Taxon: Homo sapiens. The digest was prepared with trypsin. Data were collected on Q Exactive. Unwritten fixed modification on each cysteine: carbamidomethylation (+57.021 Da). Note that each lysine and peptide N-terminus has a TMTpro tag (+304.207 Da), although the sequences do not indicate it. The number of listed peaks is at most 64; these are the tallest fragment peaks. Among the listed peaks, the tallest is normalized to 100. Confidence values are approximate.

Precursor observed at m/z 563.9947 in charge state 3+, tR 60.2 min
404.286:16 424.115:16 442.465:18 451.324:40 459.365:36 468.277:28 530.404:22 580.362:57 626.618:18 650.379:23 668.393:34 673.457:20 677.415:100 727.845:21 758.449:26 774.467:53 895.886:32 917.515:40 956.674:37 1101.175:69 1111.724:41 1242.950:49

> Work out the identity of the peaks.
451.324 -> y1, 580.362 -> y2, 677.415 -> y3, 774.467 -> y4, 468.277 -> b1, 668.393 -> b3, 650.379 -> b3-H2O

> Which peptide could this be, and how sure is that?
YLSFTPPEK (near certain)

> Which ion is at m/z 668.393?
Peak m/z 668.393 -> b3: the first 3 residues (YLS), charge 1+.

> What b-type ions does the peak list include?
b1 and b3.

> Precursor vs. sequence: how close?
The computed m/z is 563.9951; the error is therefore -0.7 ppm.

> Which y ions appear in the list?
y1, y2, y3 and y4.